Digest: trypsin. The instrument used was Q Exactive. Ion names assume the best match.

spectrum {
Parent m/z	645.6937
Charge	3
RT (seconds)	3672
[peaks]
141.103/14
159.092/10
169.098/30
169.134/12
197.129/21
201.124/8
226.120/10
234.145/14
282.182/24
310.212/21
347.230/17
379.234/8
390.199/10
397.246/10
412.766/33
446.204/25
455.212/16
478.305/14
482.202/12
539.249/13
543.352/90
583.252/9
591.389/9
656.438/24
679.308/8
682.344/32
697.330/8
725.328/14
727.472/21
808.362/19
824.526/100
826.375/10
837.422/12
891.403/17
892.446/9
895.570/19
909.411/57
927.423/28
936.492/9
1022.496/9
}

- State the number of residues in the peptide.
  Residue count: 18.

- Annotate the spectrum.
  y8 at 824.526; y5 at 543.352; b8-H2O at 909.411; y8++ at 412.766; int(AP) at 169.098; b8 at 927.423; int(IAP) at 282.182; y6 at 656.438; y7 at 727.472; int(PV) at 197.129; int(LPV) at 310.212; y9 at 895.570; b7-H2O at 808.362; y3 at 347.230; int(AP-CO) at 141.103; y2 at 234.145; b6 at 725.328; int(PALPV) at 478.305; b5 at 539.249; int(PV-CO) at 169.134; b7 at 826.375; immonium W at 159.092; int(PVLS) at 397.246; int(PQ) at 226.120; int(PALPVL) at 591.389; b9-H2O at 1022.496; a6 at 697.330; int(LS) at 201.124; int(PALP) at 379.234

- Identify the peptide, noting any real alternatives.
  TPQPDWTTIAPALPVLSK, high